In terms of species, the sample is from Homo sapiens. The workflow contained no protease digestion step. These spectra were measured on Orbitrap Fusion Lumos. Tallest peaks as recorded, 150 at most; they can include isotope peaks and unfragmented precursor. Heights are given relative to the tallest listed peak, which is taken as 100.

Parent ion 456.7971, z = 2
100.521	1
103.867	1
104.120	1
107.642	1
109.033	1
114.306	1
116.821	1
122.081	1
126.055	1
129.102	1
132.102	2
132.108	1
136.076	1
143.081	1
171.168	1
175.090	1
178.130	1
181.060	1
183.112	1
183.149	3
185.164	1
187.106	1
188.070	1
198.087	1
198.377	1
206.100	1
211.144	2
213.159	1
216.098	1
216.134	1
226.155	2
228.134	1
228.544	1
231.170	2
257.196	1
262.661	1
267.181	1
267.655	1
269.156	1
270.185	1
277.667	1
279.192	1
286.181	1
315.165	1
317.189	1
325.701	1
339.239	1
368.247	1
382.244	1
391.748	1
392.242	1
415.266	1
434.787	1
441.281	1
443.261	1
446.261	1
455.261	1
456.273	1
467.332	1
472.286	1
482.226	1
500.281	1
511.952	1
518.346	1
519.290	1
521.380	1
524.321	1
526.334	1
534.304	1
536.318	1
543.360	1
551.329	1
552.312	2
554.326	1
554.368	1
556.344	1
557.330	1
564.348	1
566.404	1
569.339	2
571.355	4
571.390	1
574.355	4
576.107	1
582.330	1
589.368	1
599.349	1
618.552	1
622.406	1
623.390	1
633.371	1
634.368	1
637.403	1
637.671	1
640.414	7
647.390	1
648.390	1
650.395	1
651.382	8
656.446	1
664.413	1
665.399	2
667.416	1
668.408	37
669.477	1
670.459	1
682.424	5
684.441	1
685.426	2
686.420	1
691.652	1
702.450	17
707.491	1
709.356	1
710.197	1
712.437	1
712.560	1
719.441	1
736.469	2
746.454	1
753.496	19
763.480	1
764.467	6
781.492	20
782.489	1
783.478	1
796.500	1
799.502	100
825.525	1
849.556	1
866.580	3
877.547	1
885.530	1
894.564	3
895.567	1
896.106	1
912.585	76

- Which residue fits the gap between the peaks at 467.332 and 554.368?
  It works out to 87.036, which fits serine (S) (residue mass 87.032).

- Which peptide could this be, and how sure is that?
  LPKKSQVL
Confidence: firm

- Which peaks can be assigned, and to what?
  132.102 [y(1)]; 231.170 [y(2)]; 446.261 [y(4)]; 574.355 [y(5)]; 702.450 [y(6)]; 799.502 [y(7)]; 211.144 [b(2)]; 339.239 [b(3)]; 467.332 [b(4)]; 554.368 [b(5)]; 682.424 [b(6)]; 781.492 [b(7)]; 213.159 [y(2)-H2O]; 556.344 [y(5)-H2O]; 557.330 [y(5)-NH3]; 684.441 [y(6)-H2O]; 685.426 [y(6)-NH3]; 664.413 [b(6)-H2O]; 665.399 [b(6)-NH3]; 763.480 [b(7)-H2O]; 764.467 [b(7)-NH3]; 382.244 [b(7)-H2O²⁺]; 183.149 [a(2)]; 753.496 [a(7)]; 912.585 [parent]; 198.087 [internal-SQ-H2O]; 216.098 [internal-SQ]; 216.134 [internal-KS]; 226.155 [internal-PK]; 228.134 [internal-QV]; 257.196 [internal-KK]; 315.165 [internal-SQV]; 441.281 [internal-PKKS]; 443.261 [internal-KSQV]; 472.286 [internal-KKSQ]; 569.339 [internal-PKKSQ]; 668.408 [internal-PKKSQV]; 782.489 [b(7)+i]

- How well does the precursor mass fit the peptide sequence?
  Calculated m/z: 456.7975; error: -0.8 ppm.

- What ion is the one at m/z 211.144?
  The peak at m/z 211.144 belongs to b(2), i.e. the first 2 residues (LP), charge 1+.

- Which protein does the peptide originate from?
  Cell division cycle-associated protein 2 (CDCA2, Q69YH5), residues 552 to 559.

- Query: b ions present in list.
  b2, b3, b4, b5, b6 and b7.